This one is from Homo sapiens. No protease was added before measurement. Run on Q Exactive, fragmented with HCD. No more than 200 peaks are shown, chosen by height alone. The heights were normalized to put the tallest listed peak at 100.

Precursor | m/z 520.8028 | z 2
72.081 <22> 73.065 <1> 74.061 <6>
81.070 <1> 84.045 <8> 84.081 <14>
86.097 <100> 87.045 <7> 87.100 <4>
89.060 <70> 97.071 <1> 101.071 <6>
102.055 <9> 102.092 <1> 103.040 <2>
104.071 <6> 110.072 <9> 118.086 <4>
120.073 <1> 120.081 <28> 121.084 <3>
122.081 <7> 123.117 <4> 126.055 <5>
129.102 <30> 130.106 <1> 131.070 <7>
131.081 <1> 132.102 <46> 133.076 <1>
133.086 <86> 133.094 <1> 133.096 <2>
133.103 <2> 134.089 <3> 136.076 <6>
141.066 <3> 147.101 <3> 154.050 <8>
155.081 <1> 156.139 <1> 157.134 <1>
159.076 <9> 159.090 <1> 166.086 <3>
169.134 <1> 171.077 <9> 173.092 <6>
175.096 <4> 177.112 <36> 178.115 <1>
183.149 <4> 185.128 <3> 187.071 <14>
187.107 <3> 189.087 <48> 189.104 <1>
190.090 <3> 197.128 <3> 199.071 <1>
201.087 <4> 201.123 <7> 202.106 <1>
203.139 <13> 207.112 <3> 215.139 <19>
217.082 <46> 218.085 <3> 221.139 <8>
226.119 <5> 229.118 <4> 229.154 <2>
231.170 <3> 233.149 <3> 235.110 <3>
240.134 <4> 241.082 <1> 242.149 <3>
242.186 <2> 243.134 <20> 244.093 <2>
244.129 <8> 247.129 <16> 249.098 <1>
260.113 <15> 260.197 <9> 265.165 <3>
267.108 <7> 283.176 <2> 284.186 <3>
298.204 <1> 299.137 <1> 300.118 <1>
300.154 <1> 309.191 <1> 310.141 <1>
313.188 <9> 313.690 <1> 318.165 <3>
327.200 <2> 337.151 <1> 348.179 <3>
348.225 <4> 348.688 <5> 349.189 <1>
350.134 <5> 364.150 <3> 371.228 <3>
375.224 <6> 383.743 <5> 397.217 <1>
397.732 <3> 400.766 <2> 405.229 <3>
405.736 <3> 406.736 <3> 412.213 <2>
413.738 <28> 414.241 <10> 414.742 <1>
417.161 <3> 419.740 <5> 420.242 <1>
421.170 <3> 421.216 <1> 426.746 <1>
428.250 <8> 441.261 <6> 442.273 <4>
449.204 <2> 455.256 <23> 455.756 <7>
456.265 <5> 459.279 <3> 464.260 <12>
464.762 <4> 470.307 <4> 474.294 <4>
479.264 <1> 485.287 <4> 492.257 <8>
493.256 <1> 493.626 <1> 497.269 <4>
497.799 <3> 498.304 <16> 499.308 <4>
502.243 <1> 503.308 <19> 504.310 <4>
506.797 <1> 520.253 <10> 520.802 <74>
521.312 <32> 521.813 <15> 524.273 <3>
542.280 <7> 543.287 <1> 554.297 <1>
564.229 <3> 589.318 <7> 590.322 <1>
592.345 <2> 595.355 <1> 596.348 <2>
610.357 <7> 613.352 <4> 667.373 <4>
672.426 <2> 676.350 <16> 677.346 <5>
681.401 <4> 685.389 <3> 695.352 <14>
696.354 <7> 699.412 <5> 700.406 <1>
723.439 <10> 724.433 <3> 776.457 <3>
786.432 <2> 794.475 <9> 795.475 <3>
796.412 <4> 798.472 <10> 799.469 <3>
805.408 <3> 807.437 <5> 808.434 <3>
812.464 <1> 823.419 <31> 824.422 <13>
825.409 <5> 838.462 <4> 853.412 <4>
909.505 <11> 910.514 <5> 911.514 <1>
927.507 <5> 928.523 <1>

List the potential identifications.
LELKEPQAL
Probability correct: 90%

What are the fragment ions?
* 132.10 = y1+
* 203.14 = y2+
* 428.25 = y4+
* 685.39 = y6+
* 798.47 = y7+
* 927.51 = y8+
* 464.26 = y8++
* 243.13 = b2+
* 613.35 = b5+
* 838.46 = b7+
* 419.74 = b7++
* 909.51 = b8+
* 455.26 = b8++
* 185.13 = y2-H2O+
* 313.19 = y3-H2O+
* 667.37 = y6-H2O+
* 215.14 = a2+
* 520.80 = parent++
* 371.23 = ELK internal
* 84.05 = imm. E-H2O
* 84.08 = imm. K-NH3
* 86.10 = imm. L/I
* 101.07 = imm. Q
* 102.06 = imm. E
* 87.10 = imm. L/I isotope
* 420.24 = b7++ isotope
* 455.76 = b8++ isotope
* 464.76 = y8++ isotope
* 799.47 = y7+ isotope
* 910.51 = b8+ isotope
* 911.51 = b8+ 2nd isotope
Further peaks fit a co-eluting peptide: SEFSDVDKL/2 at m/z 520.25, with b2+ 217.08, y2+ 260.20, b3+ 364.15, y3+ 375.22, y4+ 474.29, y5+ 589.32, y6+ 676.35, y7+ 823.42